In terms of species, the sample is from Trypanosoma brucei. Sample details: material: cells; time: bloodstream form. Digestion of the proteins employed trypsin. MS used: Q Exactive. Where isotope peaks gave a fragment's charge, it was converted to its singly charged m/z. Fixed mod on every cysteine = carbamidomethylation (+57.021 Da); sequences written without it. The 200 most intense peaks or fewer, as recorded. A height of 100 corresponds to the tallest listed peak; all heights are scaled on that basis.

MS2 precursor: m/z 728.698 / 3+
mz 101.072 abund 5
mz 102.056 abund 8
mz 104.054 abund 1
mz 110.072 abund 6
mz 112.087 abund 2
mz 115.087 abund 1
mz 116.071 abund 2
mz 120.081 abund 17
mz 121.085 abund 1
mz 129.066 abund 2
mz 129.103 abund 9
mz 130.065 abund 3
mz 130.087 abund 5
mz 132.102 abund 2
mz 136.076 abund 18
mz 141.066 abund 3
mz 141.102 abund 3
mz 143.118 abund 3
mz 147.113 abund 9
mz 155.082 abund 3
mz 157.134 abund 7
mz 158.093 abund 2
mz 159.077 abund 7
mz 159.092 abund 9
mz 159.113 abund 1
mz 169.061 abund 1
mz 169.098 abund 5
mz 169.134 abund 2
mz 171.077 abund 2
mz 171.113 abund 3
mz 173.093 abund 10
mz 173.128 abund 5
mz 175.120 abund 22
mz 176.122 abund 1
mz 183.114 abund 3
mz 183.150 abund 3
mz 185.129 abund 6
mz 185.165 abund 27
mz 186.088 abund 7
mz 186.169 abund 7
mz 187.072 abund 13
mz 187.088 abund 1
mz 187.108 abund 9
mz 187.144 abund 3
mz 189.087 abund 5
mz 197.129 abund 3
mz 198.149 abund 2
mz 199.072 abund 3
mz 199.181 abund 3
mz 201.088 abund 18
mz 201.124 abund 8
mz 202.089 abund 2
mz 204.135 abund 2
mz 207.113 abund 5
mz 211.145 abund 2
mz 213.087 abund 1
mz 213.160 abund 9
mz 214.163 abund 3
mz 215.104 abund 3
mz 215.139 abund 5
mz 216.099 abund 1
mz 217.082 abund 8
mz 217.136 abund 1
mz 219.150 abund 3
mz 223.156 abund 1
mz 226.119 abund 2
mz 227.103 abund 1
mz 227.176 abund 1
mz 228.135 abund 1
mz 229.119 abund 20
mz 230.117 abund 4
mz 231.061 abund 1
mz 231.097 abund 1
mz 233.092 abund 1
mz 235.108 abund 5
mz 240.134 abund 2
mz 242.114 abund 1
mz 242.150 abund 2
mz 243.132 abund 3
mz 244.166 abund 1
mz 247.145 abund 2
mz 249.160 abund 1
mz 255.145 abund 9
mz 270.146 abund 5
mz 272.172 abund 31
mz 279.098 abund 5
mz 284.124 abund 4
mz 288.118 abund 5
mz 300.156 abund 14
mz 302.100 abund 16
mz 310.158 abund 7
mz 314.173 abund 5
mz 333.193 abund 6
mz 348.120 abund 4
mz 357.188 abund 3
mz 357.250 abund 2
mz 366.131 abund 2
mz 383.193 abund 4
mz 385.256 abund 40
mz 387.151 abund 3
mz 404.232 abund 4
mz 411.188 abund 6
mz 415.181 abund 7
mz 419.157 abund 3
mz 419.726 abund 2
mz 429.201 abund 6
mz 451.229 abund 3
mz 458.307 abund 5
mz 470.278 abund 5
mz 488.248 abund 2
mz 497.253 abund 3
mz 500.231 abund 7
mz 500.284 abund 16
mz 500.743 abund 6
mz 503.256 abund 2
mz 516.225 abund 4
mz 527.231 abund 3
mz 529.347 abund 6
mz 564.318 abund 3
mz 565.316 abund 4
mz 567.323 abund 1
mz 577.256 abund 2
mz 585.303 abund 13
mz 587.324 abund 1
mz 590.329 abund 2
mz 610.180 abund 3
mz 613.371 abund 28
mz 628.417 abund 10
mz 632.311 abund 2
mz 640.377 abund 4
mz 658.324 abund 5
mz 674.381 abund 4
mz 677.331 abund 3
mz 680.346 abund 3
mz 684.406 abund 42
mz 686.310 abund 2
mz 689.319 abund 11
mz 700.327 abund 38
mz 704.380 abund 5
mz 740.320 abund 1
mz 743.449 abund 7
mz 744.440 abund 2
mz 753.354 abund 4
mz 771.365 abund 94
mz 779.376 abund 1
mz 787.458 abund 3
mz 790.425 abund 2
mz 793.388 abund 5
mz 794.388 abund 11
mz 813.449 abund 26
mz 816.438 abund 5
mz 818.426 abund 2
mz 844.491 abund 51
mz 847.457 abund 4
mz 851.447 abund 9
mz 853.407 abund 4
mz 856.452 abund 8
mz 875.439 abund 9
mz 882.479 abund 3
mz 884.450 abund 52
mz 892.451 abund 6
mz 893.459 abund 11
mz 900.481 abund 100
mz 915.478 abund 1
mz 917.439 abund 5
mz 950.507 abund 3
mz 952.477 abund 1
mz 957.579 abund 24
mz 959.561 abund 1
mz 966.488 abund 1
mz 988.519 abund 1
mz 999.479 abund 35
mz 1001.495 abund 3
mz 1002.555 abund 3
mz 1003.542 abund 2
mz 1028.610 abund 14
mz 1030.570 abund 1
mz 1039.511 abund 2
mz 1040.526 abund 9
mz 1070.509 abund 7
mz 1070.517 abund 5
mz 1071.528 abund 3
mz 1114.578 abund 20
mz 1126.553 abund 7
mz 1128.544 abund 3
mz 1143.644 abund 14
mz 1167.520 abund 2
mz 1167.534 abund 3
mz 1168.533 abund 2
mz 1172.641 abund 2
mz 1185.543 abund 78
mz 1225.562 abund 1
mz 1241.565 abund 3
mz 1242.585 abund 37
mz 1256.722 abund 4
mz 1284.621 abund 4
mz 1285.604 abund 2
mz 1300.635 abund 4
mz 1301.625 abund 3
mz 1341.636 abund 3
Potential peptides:
1) RAELDDALDADVSEALDLPR 99%
Molecular formula: C91H150N26O36
Theoretical neutral mass: 2183.0706 Da
Explained intensity: 57%
Bonds covered: 17 of 19
From protein: Flagellar attachment zone protein 1 conserved domain-containing protein (1F7.250, Q586D0)
Neutral mass: 2183.072 Da
Order not fixed by the main ion series: R1-E3
Matched peaks: 102.056 Imm-E, 112.087 Imm-R-NH3, 157.134 int. AL-CO, 158.093 y1-NH3, 159.077 int. DA-CO, 159.113 int. VS-CO, 169.098 int. VS-H2O, 173.093 int. AE-CO, 175.120 y1, 176.122 y1 isotope, 183.150 int. LP-CO, 185.129 int. AL, 187.072 int. DA, 187.108 int. VS, 189.087 int. SE-CO, 199.072 int. SE-H2O, 201.088 int. AE, 201.124 int. LD-CO, 202.089 int. AE isotope, 211.145 int. LP, 215.104 int. DV, 215.139 int. EL-CO, 217.082 int. SE, 229.119 int. LD, 231.061 int. DD, 243.132 int. EL, 255.145 y2-NH3, 272.172 y2, 288.118 int. SEA, 300.156 int. DAL, 302.100 int. DDA, 314.173 int. AEL, 357.188 b3, 385.256 y3, 415.181 int. LDDA, 429.201 int. AELD, 470.278 b4, 500.284 y4, 585.303 b5, 613.371 y5, 684.406 y6, 700.327 b6, 753.354 b7-H2O, 771.365 b7, 813.449 y7, 856.452 a8, 884.450 b8, 900.481 y8, 999.479 b9, 1070.509 b10, 1114.578 y10, 1167.534 b11-H2O, 1168.533 b11-H2O isotope, 1185.543 b11, 1284.621 b12, 1300.635 y12